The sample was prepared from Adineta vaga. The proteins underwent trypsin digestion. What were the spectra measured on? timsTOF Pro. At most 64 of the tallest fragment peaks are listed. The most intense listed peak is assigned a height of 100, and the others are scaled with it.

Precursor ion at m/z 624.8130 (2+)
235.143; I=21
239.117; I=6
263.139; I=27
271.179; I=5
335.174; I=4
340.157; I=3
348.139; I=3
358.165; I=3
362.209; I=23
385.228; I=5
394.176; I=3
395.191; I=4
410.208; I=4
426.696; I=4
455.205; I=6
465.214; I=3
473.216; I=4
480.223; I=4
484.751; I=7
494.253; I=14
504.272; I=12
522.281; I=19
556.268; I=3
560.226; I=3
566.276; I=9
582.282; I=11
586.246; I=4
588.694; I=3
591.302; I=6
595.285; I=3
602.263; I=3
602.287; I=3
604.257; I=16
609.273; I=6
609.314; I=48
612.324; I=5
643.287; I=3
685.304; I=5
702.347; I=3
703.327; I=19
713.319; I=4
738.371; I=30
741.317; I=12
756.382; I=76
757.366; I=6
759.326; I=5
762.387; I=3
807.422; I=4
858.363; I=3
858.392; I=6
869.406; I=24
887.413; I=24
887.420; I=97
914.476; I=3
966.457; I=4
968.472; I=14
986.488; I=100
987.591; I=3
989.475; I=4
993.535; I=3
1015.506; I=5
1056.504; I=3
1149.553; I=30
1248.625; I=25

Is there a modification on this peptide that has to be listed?
No.

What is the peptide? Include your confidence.
VYVMFSHTHK
Match confidence: 0.99

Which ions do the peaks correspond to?
522.281  y4
609.314  y5
756.382  y6
887.420  y7
986.488  y8
1149.553  y9
263.139  b2
362.209  b3
504.272  y4-H2O
591.302  y5-H2O
738.371  y6-H2O
869.406  y7-H2O
968.472  y8-H2O
484.751  y8-H2O 2+
566.276  y9-H2O 2+
235.143  a2
1248.625  precursor
473.216  int FSHT

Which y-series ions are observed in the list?
y4, y5, y6, y7, y8 and y9.

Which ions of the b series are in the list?
b2 and b3.

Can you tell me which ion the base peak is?
What appears at m/z 986.488 is y8, namely the last 8 residues (VMFSHTHK), charge 1+.